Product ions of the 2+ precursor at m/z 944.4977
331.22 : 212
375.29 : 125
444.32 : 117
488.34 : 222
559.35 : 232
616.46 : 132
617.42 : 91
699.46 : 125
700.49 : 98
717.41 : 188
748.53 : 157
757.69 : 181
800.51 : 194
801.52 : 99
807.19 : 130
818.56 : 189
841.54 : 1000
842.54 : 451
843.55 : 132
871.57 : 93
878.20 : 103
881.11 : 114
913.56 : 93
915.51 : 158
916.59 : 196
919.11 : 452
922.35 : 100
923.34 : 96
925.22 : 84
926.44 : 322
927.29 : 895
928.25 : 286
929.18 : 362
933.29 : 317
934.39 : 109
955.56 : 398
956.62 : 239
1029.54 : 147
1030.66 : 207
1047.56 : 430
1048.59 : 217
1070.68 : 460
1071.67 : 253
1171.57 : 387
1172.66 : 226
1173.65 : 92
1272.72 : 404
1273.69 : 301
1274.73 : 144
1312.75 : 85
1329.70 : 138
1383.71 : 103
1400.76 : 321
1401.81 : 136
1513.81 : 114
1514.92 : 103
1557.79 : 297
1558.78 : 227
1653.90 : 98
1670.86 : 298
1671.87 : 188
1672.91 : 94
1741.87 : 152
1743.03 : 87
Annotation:
y3+ +IAK 331.22
y4+ +I 444.32
y5+ +D 559.35
y8+ +PNA 841.54
y9+ +N 955.56
y10+ +D 1070.68
y11+ +T 1171.57
y12+ +T 1272.72
y13+ +Q 1400.76
y14+ +L 1513.81
y14++ 757.69
y15++ +V 807.19
b4+ 375.29
b5+ +L 488.34
b6+ +Q 616.46
b7+ +T 717.41
b8+ +T 818.56
b10+ +DN 1047.56
b13+ +PNA 1329.70
b15+ +DI 1557.79
b16+ +I 1670.86
b17+ +A 1741.87
y13-NH3+ 1383.71
y14-H2O++ 748.53
b7-H2O+ 699.46
b8-H2O+ 800.51
b9-H2O+ 915.51
b10-H2O+ 1029.54
b13-NH3+ 1312.75
b16-NH3+ 1653.90
y8+ iso1 842.54
y9+ iso1 956.62
b10+ iso1 1048.59
y10+ iso1 1071.67
y11+ iso1 1172.66
y12+ iso1 1273.69
y13+ iso1 1401.81
y14+ iso1 1514.92
b15+ iso1 1558.78
b16+ iso1 1671.87
b17+ iso1 1743.03
Candidates:
1. GAFVLQTTDNPNADIIAK, probability 0.99
Modifications: none | Calculated mass: 1886.9738 Da | Precursor error: +3.7 ppm | Cleavages seen: 13 of 17 | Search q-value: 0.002 | Observed mass: 1886.981 Da | Peptide ends: one end was not made by the enzyme

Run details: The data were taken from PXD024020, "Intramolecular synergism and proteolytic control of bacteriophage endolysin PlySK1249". Species in the dataset: Streptococcus agalactiae FSL S3-026 and Streptococcus dysgalactiae subsp. equisimilis SK1249. Proteins were subjected to digestion with trypsin. The fragment scans are low resolution (about ±0.5 m/z).